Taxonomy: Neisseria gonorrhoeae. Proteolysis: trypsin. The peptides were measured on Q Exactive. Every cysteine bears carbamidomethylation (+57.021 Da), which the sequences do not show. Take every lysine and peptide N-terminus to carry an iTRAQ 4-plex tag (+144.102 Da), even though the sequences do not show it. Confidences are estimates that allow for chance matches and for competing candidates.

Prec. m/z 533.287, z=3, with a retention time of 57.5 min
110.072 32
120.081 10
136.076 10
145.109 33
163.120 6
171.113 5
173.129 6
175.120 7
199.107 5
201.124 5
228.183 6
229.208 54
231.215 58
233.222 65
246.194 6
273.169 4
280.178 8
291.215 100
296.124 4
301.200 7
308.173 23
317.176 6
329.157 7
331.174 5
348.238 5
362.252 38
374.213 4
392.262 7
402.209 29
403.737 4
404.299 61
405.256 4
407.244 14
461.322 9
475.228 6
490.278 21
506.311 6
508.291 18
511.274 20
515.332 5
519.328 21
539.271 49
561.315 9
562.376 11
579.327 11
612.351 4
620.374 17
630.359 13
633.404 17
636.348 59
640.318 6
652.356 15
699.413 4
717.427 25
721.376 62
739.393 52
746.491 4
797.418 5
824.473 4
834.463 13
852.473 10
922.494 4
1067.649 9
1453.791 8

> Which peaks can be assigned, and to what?
y1	291.215
y2	404.299
y3	519.328
y4	620.374
y5	717.427
b1	308.173
b2	407.244
b3	508.291
b4	579.327
b5	636.348
y5-H2O	699.413
b3-H2O	490.278
b4-H2O	561.315
a1	280.178
immonium Y	136.076
tag ion	145.109

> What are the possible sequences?
#1 YVTAGMNPTDLK [99%]
Apparently also in the isolation window: DAAHLSLIATVAK, 3+, precursor 533.32. Ions: b2 331.174, y2 362.252, b3 402.209, y3 461.322, b4 539.271, y5 633.404, b5 652.356, y6 746.491, b7 852.473